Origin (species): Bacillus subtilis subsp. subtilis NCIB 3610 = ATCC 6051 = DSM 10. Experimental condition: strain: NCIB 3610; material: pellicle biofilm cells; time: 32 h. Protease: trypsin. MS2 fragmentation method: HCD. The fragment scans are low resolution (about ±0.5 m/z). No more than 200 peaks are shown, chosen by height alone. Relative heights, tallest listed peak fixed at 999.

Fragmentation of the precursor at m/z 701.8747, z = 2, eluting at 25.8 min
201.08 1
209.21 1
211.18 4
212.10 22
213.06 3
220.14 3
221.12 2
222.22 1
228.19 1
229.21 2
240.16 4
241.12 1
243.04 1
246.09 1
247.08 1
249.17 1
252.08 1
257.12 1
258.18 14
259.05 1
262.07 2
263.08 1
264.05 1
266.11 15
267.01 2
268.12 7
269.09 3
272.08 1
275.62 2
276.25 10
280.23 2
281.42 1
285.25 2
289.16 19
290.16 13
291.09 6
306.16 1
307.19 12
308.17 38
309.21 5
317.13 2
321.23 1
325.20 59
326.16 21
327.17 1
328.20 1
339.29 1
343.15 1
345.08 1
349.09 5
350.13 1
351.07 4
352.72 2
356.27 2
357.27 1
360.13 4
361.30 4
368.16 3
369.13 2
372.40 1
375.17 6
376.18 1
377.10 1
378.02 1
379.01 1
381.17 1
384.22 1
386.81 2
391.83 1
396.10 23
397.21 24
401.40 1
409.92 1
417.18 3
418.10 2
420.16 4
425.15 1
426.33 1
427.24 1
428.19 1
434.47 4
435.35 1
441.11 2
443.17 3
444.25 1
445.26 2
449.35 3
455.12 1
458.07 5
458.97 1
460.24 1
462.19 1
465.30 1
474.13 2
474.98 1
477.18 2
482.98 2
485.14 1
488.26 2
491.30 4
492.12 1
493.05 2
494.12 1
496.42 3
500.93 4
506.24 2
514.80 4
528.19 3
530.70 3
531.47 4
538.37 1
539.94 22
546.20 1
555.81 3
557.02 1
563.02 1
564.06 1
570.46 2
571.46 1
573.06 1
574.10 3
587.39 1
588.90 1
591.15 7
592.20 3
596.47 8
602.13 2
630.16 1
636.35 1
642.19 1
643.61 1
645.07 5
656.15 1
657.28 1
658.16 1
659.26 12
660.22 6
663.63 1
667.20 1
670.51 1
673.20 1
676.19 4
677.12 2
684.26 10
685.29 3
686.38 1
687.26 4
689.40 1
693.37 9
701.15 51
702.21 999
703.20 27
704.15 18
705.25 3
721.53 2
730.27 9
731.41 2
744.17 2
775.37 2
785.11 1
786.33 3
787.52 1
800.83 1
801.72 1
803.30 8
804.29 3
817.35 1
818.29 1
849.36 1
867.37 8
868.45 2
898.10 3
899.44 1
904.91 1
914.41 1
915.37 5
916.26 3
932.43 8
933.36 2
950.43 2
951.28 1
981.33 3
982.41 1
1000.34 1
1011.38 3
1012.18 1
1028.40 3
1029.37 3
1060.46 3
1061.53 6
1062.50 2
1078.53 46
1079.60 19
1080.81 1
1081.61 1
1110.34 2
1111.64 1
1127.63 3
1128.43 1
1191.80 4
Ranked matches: {"NPLPNHAGNLVEK": "99%"}
Modifications: none | Theoretical neutral mass: 1401.7365 Da | Error: -1.2 ppm | Matched intensity: 17% | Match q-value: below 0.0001 | From protein: UDP-N-acetylenolpyruvoylglucosamine reductase (murB, P18579) | Taxon: Bacillus subtilis | Stretches of unproven order: P4-N5, G8-N9, E12-K13
Ion assignments: 212.10 is b2, 258.18 is y2-18, 276.25 is y2, 307.19 is b3-18, 308.17 is b3-17, 325.20 is b3, 375.17 is y3, 376.18 is y3 iso1, 488.26 is y4, 539.94 is y10^2, 596.47 is y11^2, 645.07 is y12^2, 659.26 is y6, 660.22 is y6 iso1, 730.27 is y7, 731.41 is y7 iso1, 867.37 is y8, 868.45 is y8 iso1, 915.37 is b9, 916.26 is b9 iso1, 1061.53 is y10-17, 1062.50 is y10-17 iso1, 1078.53 is y10, 1079.60 is y10 iso1, 1127.63 is b11, 1128.43 is b11 iso1